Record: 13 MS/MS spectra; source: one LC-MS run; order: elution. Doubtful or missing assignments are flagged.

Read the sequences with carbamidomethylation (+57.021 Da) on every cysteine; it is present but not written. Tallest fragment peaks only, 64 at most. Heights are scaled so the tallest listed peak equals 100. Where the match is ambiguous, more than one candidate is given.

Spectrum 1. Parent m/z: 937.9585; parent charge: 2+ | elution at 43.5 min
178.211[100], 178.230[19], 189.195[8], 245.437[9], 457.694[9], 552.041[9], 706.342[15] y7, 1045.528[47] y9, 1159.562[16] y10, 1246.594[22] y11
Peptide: GEEVTLSNPK(gg)GSQEGTK
Probability correct: 90%
Modifications: a diglycine remnant of ubiquitin on K10
Share of listed intensity explained: 39%

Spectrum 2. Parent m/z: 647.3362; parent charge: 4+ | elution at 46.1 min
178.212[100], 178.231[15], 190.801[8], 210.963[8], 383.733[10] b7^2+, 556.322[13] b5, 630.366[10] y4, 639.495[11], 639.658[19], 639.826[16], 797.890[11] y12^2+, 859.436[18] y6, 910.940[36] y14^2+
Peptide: RSPSKPLPEVTDEYKNDVK(gg)NR
Probability correct: 90%
Modifications: a diglycine remnant of ubiquitin on K19
Share of listed intensity explained: 35%

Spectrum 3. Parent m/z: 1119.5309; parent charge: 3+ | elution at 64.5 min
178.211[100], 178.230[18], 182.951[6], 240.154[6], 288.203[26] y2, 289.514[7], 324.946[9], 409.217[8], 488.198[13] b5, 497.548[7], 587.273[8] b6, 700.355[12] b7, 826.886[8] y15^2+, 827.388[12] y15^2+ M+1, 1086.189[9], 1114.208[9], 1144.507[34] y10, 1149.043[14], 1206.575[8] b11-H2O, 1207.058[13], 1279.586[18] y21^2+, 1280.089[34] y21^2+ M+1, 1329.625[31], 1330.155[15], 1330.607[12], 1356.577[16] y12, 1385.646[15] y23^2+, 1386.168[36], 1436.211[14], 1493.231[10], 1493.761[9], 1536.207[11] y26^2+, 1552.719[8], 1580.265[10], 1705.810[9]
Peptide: TPSSDVLVFDYTK(gg)HPAKPDPSGECNPDLR
Probability correct: 80%
Also possible: TPSSDVLVFDYTKHPAK(gg)PDPSGECNPDLR, 10%

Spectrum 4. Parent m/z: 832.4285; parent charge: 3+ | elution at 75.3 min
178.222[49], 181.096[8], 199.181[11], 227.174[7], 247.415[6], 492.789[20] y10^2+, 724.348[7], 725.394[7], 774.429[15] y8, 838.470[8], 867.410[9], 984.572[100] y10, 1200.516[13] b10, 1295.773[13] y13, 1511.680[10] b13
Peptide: YSMK(gg)TSSAETPTIPLGSAVEAIK
Probability correct: 60%

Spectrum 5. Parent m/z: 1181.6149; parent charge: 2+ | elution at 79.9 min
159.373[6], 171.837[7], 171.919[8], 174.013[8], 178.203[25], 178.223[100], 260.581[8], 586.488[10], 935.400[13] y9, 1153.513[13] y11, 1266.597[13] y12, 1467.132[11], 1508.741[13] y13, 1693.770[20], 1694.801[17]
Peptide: ILSLLEGQK(gg)IAFGGETDEATR
Probability correct: 60%

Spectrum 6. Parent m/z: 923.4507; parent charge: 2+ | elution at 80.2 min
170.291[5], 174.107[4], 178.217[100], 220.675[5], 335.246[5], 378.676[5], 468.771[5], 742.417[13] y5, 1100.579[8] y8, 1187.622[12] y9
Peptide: (pyro)-QTLM(ox)WSATWPK(gg)EVR
Probability correct: 60%

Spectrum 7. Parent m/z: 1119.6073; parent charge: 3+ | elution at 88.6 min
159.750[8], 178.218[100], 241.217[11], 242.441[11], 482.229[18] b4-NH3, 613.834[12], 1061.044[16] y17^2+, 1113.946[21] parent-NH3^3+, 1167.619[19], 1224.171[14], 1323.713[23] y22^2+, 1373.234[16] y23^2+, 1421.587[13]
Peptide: QIQELVEAIVLPMNHK(gg)EKFENLGIQPPK
Probability correct: 30%
Also possible: QIQELVEAIVLPMNHKEK(gg)FENLGIQPPK, 30%

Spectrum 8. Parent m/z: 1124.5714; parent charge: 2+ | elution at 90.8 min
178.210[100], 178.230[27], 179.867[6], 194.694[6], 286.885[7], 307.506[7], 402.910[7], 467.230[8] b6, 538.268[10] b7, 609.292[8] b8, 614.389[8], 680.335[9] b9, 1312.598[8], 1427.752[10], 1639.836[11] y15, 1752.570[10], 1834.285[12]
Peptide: (pyro)-QAAAAAAAAAATAAWTGTTFTK(gg)K
Probability correct: 60%

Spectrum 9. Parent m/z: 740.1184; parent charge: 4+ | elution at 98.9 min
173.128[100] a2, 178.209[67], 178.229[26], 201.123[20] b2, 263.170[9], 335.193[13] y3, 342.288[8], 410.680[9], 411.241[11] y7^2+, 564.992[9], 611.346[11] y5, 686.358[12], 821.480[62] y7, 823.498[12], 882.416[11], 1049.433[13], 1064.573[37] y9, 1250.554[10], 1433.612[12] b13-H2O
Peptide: SIEDFAHSSFQMALSK(gg)GWPLYLSTK
Probability correct: 60%

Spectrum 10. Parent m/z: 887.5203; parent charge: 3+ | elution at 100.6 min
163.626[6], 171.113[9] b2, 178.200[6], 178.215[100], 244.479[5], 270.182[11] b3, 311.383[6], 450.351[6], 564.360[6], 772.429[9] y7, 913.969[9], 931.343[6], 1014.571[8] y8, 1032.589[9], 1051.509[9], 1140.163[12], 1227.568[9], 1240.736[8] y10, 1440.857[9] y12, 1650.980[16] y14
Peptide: VAVLGASGGIGQPLSLLLK(gg)NSPLVSR
Probability correct: 90%
Modifications: a diglycine remnant of ubiquitin on K19
Share of listed intensity explained: 27%

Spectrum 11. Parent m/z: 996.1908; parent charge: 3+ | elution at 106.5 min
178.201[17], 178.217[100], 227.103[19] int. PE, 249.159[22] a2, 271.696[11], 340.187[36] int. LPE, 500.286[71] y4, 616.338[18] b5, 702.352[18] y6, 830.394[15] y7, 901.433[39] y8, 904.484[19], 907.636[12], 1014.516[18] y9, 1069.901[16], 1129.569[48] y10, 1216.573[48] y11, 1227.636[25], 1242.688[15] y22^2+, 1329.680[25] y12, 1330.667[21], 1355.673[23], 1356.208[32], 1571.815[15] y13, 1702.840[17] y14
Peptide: YLPELLGNTGLLMK(gg)LSDLAQSDPEVR
Probability correct: 90%
Modifications: a diglycine remnant of ubiquitin on K14
Share of listed intensity explained: 61%

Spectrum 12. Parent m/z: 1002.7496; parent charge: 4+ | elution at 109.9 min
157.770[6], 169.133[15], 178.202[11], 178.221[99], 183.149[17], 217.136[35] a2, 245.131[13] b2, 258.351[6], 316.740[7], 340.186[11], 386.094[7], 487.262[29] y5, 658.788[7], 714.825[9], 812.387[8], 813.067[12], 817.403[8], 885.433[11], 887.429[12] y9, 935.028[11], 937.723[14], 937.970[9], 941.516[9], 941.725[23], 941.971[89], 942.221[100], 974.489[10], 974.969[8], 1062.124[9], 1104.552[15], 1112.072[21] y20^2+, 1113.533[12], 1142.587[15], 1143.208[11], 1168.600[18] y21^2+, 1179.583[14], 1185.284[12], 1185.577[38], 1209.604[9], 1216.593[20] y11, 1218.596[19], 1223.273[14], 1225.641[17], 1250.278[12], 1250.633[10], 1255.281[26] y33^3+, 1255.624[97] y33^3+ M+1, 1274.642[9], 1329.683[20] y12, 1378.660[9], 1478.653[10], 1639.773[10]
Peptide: IMPLEDMNEFTTHILEVINAHMVLSK(gg)ANSQPSAGR
Probability correct: 60%

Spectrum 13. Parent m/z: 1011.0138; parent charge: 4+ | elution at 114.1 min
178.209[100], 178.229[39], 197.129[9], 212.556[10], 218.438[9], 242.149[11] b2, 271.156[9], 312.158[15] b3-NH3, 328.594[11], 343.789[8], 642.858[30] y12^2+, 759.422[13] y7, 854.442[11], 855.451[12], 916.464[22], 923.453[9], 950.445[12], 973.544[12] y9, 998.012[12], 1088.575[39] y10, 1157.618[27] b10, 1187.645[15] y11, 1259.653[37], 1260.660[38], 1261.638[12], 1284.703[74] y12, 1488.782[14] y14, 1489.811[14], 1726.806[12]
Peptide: IQSLGDSK(gg)TIPGDTAWLLYDTYGFPVDLTGLIAEEK
Probability correct: 60%

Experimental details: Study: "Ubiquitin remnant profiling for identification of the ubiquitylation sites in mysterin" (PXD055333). The sample analysed here came from Homo sapiens. HEK293T lysates trypsin-digested; K-ε-GG ubiquitin remnant peptides enriched (PTMScan kit); EASY-nLC 1200 C18 120-min gradient; Orbitrap Fusion Lumos DDA, HCD 30%. Experimental condition: strain: HEK293T; material: cells; genotype: mysterin RING finger mutant (H4014N) overexpression; extract: K-ε-GG ubiquitin remnant peptide enrichment. Proteins were proteolysed with trypsin. Instrument: Orbitrap Fusion Lumos, HCD.